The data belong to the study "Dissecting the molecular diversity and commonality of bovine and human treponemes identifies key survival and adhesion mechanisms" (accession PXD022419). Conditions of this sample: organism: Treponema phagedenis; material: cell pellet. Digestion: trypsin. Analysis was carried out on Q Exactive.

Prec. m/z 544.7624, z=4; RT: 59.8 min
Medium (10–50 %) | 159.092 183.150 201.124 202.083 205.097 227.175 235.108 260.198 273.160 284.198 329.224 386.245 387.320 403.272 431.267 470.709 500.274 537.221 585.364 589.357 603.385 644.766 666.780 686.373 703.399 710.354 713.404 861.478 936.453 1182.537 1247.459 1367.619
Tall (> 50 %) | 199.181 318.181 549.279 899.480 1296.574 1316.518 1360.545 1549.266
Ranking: {"DFQHFHQLENAFLPYNR": "strong"}
Chemical formula: C101H138N28O27 | Error: -3.7 ppm | Intensity explained: 19% | Bond coverage: 5 of 16 | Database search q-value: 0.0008 | Protein: Beta-1,4-mannooligosaccharide phosphorylase (FUT82_11530, A0A0B7GW87) | Location: 136-152 | Precursor neutral mass: 2175.020 Da | Residues whose order the peaks leave open: D1-Q7, L8-E9, F12-L13, P14-R17
Explained peaks: 235.108 a2, 470.709 b7^2, 549.279 y4, 1182.537 b9, 1296.574 b10, 1367.619 b11